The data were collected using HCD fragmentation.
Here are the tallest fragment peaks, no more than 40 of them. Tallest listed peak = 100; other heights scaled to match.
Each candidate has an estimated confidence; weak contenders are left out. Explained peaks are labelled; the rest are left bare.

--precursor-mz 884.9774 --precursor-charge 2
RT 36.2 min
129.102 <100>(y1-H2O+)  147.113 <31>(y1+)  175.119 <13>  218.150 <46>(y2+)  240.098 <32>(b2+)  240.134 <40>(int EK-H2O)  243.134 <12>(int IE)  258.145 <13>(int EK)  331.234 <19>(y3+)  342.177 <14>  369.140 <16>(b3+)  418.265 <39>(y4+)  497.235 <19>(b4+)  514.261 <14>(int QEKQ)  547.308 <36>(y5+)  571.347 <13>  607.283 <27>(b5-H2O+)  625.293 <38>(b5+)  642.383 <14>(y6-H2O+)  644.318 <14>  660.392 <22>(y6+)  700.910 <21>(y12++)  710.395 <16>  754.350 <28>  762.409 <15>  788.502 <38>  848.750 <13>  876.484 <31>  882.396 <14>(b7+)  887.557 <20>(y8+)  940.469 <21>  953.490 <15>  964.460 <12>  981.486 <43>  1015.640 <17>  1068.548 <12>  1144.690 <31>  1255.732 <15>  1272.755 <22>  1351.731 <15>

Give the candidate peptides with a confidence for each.
[-17.0265]-QQEKQEQVKIESLAK (secure)

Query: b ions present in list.
b2, b3, b4, b5 and b7.

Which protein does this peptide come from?
MICOS complex subunit MIC60 (IMMT, Q16891), residues 208 to 222.

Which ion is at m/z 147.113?
The peak at m/z 147.113 comes from y1+, that is, the last residue (K), charge 1+.

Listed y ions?
y1, y2, y3, y4, y5, y6, y8 and y12.